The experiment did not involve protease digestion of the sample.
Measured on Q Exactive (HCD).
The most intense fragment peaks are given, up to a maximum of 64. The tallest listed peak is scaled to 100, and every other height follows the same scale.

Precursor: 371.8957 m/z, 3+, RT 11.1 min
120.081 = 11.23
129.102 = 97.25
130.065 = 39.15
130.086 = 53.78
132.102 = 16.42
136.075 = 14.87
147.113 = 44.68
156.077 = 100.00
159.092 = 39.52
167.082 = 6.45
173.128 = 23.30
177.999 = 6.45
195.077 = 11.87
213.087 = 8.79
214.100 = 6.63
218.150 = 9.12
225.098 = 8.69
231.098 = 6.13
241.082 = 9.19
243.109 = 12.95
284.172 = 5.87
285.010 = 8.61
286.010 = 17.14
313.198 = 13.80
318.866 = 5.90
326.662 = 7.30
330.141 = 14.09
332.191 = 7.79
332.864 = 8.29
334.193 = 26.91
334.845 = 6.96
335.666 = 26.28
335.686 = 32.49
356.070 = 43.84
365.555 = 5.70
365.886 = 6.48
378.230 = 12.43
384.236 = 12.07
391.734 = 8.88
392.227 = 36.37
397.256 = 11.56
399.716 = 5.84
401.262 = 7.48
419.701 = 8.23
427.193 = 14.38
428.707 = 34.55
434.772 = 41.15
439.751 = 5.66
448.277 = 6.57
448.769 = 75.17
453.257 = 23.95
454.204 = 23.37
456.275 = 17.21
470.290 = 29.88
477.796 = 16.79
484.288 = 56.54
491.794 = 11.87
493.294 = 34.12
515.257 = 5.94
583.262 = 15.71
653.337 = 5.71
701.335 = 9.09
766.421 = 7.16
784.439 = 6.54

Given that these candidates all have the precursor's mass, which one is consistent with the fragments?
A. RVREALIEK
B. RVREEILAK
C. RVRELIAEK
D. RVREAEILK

Answer: B (RVREEILAK).

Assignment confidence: 99%
Peaks accounted for:
- y(1)-H2O+, 129.10
- b(7)++, 448.77
- b(8)++, 484.29
- y(1)-NH3+, 130.09
- y(1)+, 147.11
- b(6)++, 392.23
- b(5)++, 335.69
- y(8)-H2O++, 470.29
- b(2)-NH3++, 120.08
- y(2)+, 218.15
- b(6)-NH3+, 766.42
- b(5)-NH3+, 653.34